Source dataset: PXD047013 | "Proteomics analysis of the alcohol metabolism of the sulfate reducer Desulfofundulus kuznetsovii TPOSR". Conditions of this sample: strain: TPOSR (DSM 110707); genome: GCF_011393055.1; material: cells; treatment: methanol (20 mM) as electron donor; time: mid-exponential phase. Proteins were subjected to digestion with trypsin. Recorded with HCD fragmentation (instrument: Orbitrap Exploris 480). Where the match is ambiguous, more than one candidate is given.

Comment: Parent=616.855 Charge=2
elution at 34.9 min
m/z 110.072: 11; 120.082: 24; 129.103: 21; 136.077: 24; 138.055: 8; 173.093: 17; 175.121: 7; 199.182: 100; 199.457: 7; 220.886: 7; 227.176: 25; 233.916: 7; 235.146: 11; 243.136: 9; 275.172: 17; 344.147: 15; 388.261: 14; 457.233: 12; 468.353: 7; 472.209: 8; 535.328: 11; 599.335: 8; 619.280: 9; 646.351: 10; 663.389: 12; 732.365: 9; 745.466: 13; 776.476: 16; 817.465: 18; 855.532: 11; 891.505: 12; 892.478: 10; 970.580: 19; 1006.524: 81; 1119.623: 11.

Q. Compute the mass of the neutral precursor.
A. A neutral mass of 1231.695 Da follows from (m/z − 1.00728) × 2.

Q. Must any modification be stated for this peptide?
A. No.

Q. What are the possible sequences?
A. LIDDIQFLAGK
How sure: 90%

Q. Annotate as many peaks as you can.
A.
  275.172 y3
  388.261 y4
  535.328 y5
  663.389 y6
  776.476 y7
  891.505 y8
  1006.524 y9
  1119.623 y10
  227.176 b2
  457.233 b4
  129.103 y1-H2O
  646.351 y6-NH3
  199.182 a2
  344.147 int(IDD)
  472.209 int(DDIQ)
  120.082 F immonium